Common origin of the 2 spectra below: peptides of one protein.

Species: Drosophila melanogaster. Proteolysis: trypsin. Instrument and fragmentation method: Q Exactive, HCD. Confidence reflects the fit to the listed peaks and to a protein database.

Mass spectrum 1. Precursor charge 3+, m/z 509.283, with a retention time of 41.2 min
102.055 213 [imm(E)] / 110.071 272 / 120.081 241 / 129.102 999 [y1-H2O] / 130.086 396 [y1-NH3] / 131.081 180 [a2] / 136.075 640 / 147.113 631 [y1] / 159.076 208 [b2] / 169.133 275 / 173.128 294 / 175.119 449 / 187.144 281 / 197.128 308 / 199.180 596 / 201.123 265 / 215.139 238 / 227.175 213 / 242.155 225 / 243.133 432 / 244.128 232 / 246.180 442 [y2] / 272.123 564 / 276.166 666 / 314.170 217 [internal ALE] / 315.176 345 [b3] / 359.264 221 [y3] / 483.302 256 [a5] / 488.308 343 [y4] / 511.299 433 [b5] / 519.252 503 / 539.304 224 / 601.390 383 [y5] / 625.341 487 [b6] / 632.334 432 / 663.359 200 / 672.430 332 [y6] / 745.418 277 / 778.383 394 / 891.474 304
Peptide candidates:
* GTRPVNNDALEIVK | confident

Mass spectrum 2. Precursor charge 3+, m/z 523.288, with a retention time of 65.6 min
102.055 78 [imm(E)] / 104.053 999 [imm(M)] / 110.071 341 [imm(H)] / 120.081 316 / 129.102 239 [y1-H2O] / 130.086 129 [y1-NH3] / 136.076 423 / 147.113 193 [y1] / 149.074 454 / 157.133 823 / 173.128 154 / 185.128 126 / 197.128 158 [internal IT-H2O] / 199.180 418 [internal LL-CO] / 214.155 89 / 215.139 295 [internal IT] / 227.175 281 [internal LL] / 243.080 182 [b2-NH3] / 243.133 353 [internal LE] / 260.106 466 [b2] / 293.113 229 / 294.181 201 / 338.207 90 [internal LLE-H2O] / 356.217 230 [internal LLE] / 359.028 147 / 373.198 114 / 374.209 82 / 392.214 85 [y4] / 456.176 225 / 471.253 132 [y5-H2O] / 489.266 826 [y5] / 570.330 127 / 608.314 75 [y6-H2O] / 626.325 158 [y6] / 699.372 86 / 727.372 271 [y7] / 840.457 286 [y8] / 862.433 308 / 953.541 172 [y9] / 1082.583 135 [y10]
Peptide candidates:
* MQLLEIITHPGTSK | confident

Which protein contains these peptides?
Trifunctional enzyme subunit alpha, mitochondrial (Mtpalpha, Q9V397).

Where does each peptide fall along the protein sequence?
MQLLEIITHPGTSK (518-531), GTRPVNNDALEIVK (657-670).

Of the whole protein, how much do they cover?
The peptides cover 28 of the 783 residues, i.e. 4%.